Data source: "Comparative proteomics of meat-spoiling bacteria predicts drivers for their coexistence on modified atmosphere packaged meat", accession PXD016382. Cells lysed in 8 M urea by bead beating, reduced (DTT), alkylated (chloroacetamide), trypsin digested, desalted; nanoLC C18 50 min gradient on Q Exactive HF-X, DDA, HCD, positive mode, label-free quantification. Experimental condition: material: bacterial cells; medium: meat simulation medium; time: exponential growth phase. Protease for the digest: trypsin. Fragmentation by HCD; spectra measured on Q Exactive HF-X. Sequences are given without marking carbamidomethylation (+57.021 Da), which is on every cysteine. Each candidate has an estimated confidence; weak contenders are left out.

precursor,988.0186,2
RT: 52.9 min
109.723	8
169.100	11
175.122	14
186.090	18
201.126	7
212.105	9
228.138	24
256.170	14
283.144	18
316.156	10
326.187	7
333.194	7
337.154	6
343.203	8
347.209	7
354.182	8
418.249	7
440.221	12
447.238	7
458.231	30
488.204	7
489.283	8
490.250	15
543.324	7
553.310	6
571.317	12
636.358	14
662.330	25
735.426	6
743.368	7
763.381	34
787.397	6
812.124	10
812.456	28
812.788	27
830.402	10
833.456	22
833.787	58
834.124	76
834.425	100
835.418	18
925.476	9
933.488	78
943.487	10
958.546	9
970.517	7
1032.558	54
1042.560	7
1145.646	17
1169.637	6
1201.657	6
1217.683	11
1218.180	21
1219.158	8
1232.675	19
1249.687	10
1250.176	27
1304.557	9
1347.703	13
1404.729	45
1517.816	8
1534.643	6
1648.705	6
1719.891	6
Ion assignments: y1 at 175.122; y3 at 333.194; y4 at 447.238; y6 at 662.330; y7 at 763.381; y8 at 834.425; y9 at 933.488; y10 at 1032.558; y11 at 1145.646; y12 at 1232.675; y13 at 1347.703; y14 at 1404.729; y15 at 1517.816; y17 at 1719.891; b3 at 256.170; b4 at 343.203; b5 at 458.231; b6 at 571.317; b8 at 743.368; b9 at 830.402; b10 at 943.487; b11 at 1042.560; b5-18 at 440.221; b6-18 at 553.310; b10-18 at 925.476; a6 at 543.324; int. IS at 201.126; int. ISD at 316.156
Likeliest peptide: AAISDLGDSLVVATSQNSAR
How sure: 99%
Mods: none
Molecular formula: C81H139N25O32
Matched intensity: 51%
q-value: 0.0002
Source protein: Fatty acid-binding protein DegV (BTBSAS_20165, A0A1D2LSL7)
Organism: Brochothrix thermosphacta
Neutral mass: 1974.023 Da
Order not fixed by the main ion series: A1-I3, S15-Q16, S18-A19